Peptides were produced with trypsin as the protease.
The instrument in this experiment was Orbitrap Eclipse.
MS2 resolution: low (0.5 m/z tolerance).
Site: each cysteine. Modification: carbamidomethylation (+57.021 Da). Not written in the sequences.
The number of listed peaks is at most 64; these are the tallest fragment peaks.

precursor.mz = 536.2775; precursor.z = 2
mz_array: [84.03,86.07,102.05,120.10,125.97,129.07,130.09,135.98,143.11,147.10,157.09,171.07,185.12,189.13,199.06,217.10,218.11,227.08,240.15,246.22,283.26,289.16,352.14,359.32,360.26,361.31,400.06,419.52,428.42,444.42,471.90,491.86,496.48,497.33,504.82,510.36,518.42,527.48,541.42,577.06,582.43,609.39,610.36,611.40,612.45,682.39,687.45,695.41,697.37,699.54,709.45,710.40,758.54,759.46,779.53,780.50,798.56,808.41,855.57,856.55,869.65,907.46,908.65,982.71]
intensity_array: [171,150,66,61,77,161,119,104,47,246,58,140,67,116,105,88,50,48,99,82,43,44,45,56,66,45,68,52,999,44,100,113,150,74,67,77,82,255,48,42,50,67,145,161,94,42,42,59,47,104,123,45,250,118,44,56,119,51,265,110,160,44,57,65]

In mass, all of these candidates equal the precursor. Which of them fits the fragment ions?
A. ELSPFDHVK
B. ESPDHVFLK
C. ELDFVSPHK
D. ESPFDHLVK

Option D. Tally of matched b and y ions: 3 for A, 7 for B, 3 for C and 10 for D.

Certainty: confident
Peak labels:
* 147.10 = y1
* 246.22 = y2
* 359.32 = y3
* 496.48 = y4
* 611.40 = y5
* 758.54 = y6
* 855.57 = y7
* 428.42 = y7++
* 471.90 = y8++
* 217.10 = b2
* 199.06 = b2-H2O
* 695.41 = b6-H2O
* 808.41 = b7-H2O
* 907.46 = b8-H2O
* 102.05 = a1
* 189.13 = a2
* 527.48 = parent-H2O++
* 86.07 = imm L/I
* 120.10 = imm F
* 759.46 = y6 13C
* 856.55 = y7 13C